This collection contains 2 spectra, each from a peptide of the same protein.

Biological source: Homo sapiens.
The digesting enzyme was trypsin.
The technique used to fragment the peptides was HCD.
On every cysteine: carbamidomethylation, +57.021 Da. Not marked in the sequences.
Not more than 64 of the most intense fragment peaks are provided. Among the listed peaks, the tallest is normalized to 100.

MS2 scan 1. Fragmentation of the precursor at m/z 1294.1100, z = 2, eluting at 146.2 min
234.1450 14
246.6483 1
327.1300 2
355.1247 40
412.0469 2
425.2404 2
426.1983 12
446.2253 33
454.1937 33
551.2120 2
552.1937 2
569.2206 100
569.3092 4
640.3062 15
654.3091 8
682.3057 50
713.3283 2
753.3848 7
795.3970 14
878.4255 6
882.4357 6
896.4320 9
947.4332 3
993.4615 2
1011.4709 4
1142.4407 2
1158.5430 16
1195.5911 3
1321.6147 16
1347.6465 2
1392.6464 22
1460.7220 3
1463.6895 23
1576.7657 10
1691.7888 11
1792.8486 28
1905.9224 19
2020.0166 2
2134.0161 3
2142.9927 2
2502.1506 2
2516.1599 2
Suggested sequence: (pyro)-QDQVDILTDLAAYFEEIGHPDSK [high]
Fragment annotation:
  234.1450 y2
  327.1300 a3
  355.1247 b3
  426.1983 a4
  446.2253 y4
  454.1937 b4
  551.2120 b5-18
  552.1937 b5-17
  569.2206 b5
  640.3062 y6
  654.3091 a6
  682.3057 b6
  753.3848 y7
  795.3970 b7
  878.4255 b8-18
  882.4357 y8
  896.4320 b8
  993.4615 b9-18
  1011.4709 b9
  1158.5430 y10
  1195.5911 b11
  1321.6147 y11
  1392.6464 y12
  1463.6895 y13
  1576.7657 b14
  1691.7888 y15
  1792.8486 y16
  1905.9224 y17
  2134.0161 y19

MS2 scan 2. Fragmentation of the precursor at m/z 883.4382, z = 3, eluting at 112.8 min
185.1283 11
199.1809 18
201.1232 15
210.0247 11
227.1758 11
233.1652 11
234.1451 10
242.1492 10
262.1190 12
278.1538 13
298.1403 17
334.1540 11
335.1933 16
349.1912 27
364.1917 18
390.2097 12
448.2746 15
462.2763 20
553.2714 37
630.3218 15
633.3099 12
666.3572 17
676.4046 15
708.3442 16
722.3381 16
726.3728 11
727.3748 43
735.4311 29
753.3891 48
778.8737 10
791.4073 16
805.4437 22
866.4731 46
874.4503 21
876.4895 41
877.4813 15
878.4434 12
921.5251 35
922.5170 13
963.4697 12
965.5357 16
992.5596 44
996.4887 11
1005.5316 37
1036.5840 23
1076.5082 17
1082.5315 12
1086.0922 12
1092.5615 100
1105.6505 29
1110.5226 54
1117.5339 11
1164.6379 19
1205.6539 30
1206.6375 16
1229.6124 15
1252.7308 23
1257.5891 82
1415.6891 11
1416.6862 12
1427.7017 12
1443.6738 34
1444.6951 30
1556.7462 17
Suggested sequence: FNTSIRDFEFWLSEAETLLAMK [high]
Fragment annotation:
  262.1190 b2
  278.1538 y2
  349.1912 y3
  462.2763 y4
  676.4046 y6
  722.3381 b11^2
  778.8737 b12^2
  805.4437 y7
  876.4895 y8
  963.4697 b8-18
  1005.5316 y9
  1082.5315 a9
  1092.5615 y10
  1110.5226 b9
  1205.6539 y11
  1257.5891 b10
  1443.6738 b11
  1556.7462 b12

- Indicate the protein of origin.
  Spectrin alpha chain, erythrocytic 1 (SPTA1, P02549).